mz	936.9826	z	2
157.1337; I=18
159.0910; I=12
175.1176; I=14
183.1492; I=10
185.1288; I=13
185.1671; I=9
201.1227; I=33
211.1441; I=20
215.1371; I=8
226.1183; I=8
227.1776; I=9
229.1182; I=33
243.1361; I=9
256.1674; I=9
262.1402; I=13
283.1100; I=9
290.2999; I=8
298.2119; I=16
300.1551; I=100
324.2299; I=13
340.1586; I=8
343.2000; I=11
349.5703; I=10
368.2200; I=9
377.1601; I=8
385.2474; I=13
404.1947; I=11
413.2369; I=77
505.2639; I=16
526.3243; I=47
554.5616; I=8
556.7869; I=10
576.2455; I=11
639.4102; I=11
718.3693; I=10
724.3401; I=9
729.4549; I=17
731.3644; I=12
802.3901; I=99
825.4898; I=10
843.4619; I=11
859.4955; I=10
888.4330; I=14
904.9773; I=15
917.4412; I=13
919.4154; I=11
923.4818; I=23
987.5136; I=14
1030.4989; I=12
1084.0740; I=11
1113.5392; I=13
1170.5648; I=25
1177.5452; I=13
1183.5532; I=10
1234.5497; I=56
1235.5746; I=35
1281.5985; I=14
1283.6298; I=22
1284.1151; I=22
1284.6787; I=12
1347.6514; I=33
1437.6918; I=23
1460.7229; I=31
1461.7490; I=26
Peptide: DLAILLGM(ox)LDPAEKDDK
Estimated confidence: 99%
Molecular formula: C81H137N19O29S | Error: -2.3 ppm | Share of listed intensity explained: 56% | Backbone bonds with an ion: 11 of 16 | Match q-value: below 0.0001 | Observed mass: 1871.951 Da | Residues whose order the peaks leave open: D1-L2, L9-D10, P11-E13, D16-K17
Labelled peaks:
157.1337; I=18 (internal LA-CO)
159.0910; I=12 (?)
175.1176; I=14 (?)
183.1492; I=10 (?)
185.1288; I=13 (internal LA)
185.1671; I=9 (?)
201.1227; I=33 (a2+)
211.1441; I=20 (?)
215.1371; I=8 (?)
226.1183; I=8 (?)
227.1776; I=9 (?)
229.1182; I=33 (b2+)
243.1361; I=9 (?)
256.1674; I=9 (?)
262.1402; I=13 (y2+)
283.1100; I=9 (?)
290.2999; I=8 (?)
298.2119; I=16 (internal LAI)
300.1551; I=100 (b3+)
324.2299; I=13 (?)
340.1586; I=8 (?)
343.2000; I=11 (?)
349.5703; I=10 (?)
368.2200; I=9 (?)
377.1601; I=8 (y3+)
385.2474; I=13 (a4+)
404.1947; I=11 (?)
413.2369; I=77 (b4+)
505.2639; I=16 (y4+)
526.3243; I=47 (b5+)
554.5616; I=8 (?)
556.7869; I=10 (?)
576.2455; I=11 (?)
639.4102; I=11 (b6+)
718.3693; I=10 (?)
724.3401; I=9 (?)
729.4549; I=17 (?)
731.3644; I=12 (?)
802.3901; I=99 (y7+)
825.4898; I=10 (?)
843.4619; I=11 (b8+)
859.4955; I=10 (?)
888.4330; I=14 (?)
904.9773; I=15 (?)
917.4412; I=13 (?)
919.4154; I=11 (?)
923.4818; I=23 (?)
987.5136; I=14 (?)
1030.4989; I=12 (y9+)
1084.0740; I=11 (?)
1113.5392; I=13 (y10-CH4SO+)
1170.5648; I=25 (y11-CH4SO+)
1177.5452; I=13 (y10+)
1183.5532; I=10 (?)
1234.5497; I=56 (y11+)
1235.5746; I=35 (?)
1281.5985; I=14 (?)
1283.6298; I=22 (?)
1284.1151; I=22 (?)
1284.6787; I=12 (?)
1347.6514; I=33 (y12+)
1437.6918; I=23 (?)
1460.7229; I=31 (y13+)
1461.7490; I=26 (?)

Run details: The sample was obtained from Cricetulus griseus. The study asks how lowering culture temperature changes the proteome of a monoclonal antibody-producing CHO-K1 cell line. Shake-flask cultures were grown at 37 °C, and after 48 h some flasks were shifted to 31 °C while the others stayed at 37 °C. Cells were sampled for label-free LC-MS/MS proteomics. Experimental condition: strain: CHO-K1 (monoclonal antibody producing); material: cells; medium: SFM-II; treatment: 37 °C (no shift). Digestion protease: trypsin. Instrument and fragmentation method: Orbitrap Eclipse, HCD.